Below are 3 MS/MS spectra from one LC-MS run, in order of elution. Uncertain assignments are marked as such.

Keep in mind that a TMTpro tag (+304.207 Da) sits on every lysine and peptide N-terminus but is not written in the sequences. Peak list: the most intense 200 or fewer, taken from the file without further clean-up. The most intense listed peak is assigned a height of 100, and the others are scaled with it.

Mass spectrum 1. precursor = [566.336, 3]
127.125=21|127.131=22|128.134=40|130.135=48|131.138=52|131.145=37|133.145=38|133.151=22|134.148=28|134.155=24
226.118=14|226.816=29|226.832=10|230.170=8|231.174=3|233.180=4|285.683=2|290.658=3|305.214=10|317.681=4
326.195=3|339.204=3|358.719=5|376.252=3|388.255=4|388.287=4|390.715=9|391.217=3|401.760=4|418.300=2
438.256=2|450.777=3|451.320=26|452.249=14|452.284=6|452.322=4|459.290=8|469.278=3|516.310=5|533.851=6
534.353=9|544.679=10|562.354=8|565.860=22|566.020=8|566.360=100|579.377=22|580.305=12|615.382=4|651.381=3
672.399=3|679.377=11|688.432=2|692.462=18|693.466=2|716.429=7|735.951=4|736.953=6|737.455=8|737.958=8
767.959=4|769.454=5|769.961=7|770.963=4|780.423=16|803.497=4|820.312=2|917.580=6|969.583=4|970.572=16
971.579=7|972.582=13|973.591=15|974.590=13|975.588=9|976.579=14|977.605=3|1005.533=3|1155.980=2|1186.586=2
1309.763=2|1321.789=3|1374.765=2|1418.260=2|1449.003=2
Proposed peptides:
1. M(+15.99)QVTPQIQK, probability 99%
Intensity explained: 54%
Protein's organism: Bdellovibrio bacteriovorus
Peaks accounted for:
reporter 127.125
reporter 127.131
reporter 128.134
reporter 130.135
reporter 131.138
reporter 131.145
reporter 133.145
reporter 133.151
reporter 134.148
reporter 134.155
intact tag 305.214
int(PQI) 339.204
y5-NH3 2+ 450.777
y1 451.320
b1 452.249
y1 iso1 452.322
y5 2+ 459.290
b2-CH4SO 516.310
y2-NH3 562.354
y2 579.377
b2 580.305
b3-CH4SO 615.382
a3 651.381
b3 679.377
y3 692.462
y3 iso1 693.466
b4-CH4SO 716.429
b4 780.423
y4-NH3 803.497
y5 917.580
b6 1005.533

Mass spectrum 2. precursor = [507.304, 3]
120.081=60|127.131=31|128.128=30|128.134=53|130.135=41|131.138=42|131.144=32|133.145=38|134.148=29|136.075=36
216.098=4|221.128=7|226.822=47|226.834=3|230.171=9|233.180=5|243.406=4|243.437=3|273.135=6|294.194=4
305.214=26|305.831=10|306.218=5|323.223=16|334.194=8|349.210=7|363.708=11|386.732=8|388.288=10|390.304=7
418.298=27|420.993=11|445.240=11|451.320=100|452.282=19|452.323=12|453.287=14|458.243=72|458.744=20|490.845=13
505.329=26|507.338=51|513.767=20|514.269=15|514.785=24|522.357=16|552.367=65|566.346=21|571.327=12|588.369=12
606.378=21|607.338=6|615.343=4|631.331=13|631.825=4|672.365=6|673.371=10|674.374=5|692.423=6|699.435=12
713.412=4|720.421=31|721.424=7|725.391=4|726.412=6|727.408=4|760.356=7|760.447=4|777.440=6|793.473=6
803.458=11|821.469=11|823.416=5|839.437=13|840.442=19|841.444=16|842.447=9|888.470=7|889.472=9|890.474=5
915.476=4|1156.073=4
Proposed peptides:
1. ISTNTFTK, probability 99%
Intensity explained: 52%
Protein's organism: Bdellovibrio bacteriovorus
Peaks accounted for:
immonium F 120.081
reporter 127.131
reporter 128.128
reporter 128.134
reporter 130.135
reporter 131.138
reporter 131.144
reporter 133.145
reporter 134.148
intact tag 305.214
intact tag iso1 306.218
a1 390.304
b1 418.298
y1 451.320
y1 iso1 452.323
b2 505.329
y2 552.367
b3-H2O 588.369
b3 606.378
a4 692.423
y3 699.435
b4 720.421
b4 iso1 721.424
precursor 2+ 760.447
a5 793.473
b5-H2O 803.458
b5 821.469

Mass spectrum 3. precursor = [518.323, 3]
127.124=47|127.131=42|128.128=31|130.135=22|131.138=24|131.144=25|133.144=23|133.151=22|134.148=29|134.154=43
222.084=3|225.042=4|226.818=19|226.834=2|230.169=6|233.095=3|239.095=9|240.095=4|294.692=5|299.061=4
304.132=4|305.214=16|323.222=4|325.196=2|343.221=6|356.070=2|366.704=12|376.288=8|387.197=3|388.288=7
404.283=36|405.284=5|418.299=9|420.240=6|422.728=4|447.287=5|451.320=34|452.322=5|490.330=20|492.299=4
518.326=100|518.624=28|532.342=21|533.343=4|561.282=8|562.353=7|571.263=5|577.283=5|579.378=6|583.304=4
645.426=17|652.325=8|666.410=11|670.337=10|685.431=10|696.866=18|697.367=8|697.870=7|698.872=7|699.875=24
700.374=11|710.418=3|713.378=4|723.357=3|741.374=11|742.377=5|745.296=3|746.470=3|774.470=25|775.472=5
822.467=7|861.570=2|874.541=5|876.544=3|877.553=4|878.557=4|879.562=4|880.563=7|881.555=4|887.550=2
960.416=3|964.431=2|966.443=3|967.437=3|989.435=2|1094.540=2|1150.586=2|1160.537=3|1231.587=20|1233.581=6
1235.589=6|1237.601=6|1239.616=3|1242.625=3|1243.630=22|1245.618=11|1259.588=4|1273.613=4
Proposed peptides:
1. LNLELSQK, probability 70%
2. INLELSQK, probability 25%
Peaks accounted for (best match):
reporter 127.124
reporter 127.131
reporter 128.128
reporter 130.135
reporter 131.138
reporter 131.144
reporter 133.144
reporter 133.151
reporter 134.148
reporter 134.154
intact tag 305.214
y3-NH3 2+ 325.196
b1 418.299
y1 451.320
y1 iso1 452.322
precursor 3+ 518.326
b2 532.342
b2 iso1 533.343
y2-NH3 562.353
y2 579.378
b3 645.426
y3 666.410
a4 746.470
b4 774.470
b4 iso1 775.472
b5 887.550

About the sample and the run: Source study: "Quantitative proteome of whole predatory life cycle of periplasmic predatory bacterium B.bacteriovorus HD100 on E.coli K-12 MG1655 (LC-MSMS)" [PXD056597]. Sample source (organism): Bdellovibrio bacteriovorus HD100. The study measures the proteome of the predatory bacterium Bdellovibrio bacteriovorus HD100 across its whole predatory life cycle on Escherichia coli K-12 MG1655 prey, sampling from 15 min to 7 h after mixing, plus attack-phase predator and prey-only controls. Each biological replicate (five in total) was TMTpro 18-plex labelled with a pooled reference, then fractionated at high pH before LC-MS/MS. Experimental condition: strain: HD100 and K-12 MG1655; material: cell pellet; genotype: wild type; medium: Ca/HEPES buffer. Protein digestion was performed with trypsin. Data were collected on Orbitrap Fusion Lumos.